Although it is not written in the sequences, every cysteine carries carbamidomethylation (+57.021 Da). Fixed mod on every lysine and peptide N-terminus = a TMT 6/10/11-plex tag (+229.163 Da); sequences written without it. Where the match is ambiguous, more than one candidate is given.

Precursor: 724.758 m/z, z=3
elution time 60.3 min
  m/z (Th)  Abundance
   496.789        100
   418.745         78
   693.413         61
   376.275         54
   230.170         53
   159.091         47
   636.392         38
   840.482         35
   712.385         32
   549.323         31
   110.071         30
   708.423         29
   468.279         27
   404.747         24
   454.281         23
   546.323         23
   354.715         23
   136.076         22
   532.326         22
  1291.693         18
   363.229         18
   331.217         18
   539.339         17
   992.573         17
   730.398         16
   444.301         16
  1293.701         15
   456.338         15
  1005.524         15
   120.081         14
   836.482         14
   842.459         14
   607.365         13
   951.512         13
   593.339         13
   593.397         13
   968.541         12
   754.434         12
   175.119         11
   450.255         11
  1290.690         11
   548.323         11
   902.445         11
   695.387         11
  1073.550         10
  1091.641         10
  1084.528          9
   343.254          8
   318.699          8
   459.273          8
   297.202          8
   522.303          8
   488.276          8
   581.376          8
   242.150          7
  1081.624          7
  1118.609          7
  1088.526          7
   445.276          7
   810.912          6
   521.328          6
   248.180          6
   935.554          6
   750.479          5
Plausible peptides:
1. LLHDQVGVIQFGPYK, 0.99
Modified residues: only the fixed ones
Measured neutral mass: 2171.252 Da
Ion assignments:
| m/z | ion |
|---|---|
| 376.275 | y1 |
| 539.339 | y2 |
| 636.392 | y3 |
| 318.699 | y3^2 |
| 693.413 | y4 |
| 840.482 | y5 |
| 968.541 | y6 |
| 1081.624 | y7 |
| 343.254 | b1 |
| 456.338 | b2 |
| 593.397 | b3 |
| 297.202 | b3^2 |
| 708.423 | b4 |
| 354.715 | b4^2 |
| 836.482 | b5 |
| 418.745 | b5^2 |
| 935.554 | b6 |
| 468.279 | b6^2 |
| 992.573 | b7 |
| 496.789 | b7^2 |
| 1091.641 | b8 |
| 546.323 | b8^2 |
| 521.328 | y2-H2O |
| 951.512 | y6-NH3 |
| 459.273 | b6-H2O^2 |
| 488.276 | b7-NH3^2 |
| 242.150 | internal IQ |
| 110.071 | imm(H) |
| 120.081 | imm(F) |
| 136.076 | imm(Y) |
| 230.170 | intact tag |
Apparently also in the isolation window: GYVYWADWGDHAYIAR (3+, m/z 724.69): y1 175.119, b2 450.255, y4 522.303, b3 549.323, y5 593.339, b4 712.385, y6 730.398, y8 902.445, b7 1084.528, y9 1088.526

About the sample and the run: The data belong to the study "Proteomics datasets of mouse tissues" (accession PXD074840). Source organism: Mus musculus. Peptides were generated by digestion with trypsin. The spectra come from Orbitrap Exploris 240, and fragmentation was by HCD.